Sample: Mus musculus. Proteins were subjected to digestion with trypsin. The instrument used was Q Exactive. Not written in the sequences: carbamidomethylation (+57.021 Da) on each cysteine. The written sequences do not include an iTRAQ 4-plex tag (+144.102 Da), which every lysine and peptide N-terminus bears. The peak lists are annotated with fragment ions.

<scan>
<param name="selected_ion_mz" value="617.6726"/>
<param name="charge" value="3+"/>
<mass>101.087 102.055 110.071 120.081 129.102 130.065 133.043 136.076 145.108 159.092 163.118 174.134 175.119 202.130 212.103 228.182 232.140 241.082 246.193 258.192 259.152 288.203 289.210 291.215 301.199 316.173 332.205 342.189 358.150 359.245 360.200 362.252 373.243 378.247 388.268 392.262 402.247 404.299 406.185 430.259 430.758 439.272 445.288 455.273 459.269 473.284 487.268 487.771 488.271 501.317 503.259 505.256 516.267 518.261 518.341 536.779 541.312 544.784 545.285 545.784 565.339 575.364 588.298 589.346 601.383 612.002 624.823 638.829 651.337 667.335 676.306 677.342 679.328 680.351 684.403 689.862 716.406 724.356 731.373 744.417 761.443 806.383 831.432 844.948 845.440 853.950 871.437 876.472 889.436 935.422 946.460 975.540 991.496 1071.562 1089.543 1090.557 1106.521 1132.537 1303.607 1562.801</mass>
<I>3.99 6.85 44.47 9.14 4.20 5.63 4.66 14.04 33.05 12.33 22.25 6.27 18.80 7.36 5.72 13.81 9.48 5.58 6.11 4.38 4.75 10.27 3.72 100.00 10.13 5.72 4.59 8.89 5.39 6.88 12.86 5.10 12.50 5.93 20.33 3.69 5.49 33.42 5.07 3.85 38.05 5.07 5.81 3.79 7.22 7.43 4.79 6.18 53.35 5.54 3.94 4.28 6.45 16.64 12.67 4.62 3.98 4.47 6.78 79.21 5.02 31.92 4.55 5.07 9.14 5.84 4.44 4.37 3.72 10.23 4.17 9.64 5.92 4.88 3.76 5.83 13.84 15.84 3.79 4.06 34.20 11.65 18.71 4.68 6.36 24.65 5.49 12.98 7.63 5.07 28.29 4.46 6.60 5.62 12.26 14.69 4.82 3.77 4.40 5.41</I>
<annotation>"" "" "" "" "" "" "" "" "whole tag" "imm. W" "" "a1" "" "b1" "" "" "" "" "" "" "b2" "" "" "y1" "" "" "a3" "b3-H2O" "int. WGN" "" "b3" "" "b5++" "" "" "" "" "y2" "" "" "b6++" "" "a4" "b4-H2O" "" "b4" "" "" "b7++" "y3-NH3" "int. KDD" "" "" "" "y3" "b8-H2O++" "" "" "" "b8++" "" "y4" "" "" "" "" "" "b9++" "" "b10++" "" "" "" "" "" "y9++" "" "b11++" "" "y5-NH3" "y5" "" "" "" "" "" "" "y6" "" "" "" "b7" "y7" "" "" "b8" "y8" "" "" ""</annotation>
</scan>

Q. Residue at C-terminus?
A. Residue: lysine (K).

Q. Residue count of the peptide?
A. 13 residues in total.

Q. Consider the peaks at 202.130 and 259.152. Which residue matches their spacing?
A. The residue mass of glycine (G) is 57.021, which matches the gap of 57.022.

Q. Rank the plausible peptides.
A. GGTLKDDDWGNIK [confident, 99%]

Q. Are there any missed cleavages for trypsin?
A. 1; cleavage was missed after K5.

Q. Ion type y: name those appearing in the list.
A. y1, y2, y3, y4, y5, y6, y7, y8 and y9.